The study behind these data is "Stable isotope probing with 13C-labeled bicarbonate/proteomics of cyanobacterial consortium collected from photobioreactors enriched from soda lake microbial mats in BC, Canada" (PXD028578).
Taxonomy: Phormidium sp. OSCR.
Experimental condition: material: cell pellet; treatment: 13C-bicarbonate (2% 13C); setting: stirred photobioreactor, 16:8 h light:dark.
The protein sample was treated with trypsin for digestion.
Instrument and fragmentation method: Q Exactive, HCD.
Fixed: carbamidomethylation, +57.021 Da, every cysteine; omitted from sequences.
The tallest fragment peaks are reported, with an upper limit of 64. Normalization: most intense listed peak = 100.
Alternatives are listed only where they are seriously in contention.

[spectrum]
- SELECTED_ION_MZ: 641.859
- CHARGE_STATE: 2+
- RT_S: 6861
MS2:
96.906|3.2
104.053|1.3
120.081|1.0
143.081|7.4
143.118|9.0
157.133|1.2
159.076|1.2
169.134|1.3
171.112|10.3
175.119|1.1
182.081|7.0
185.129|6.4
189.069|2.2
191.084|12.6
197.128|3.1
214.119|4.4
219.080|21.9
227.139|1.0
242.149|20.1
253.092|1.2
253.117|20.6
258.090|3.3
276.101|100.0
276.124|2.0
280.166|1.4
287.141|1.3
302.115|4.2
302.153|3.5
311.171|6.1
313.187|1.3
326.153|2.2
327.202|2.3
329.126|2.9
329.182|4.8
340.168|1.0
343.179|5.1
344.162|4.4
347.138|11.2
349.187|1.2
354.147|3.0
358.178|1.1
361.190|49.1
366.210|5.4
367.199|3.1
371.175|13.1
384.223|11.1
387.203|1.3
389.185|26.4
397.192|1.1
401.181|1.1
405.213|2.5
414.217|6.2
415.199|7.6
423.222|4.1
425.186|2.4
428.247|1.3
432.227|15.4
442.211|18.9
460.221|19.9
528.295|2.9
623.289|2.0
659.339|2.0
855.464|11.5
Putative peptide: VNLTPVAINEGR
Est. probability: 85%
PTMs: none; Elemental formula: C55H95N17O18; Explained intensity: 16%; Backbone bonds with an ion: 6 of 11; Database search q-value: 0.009; Neutral mass: 1281.703 Da; Order not fixed by the main ion series: V1-N2, P5-V6, A7-N9, E10-G11
Explained peaks:
- y3, 361.19
- y8, 855.46
- y3-H2O, 343.18
- y3-NH3, 344.16
- b2, 214.12
- b3, 327.20
- y6, 659.34
- b4, 428.25
- y1, 175.12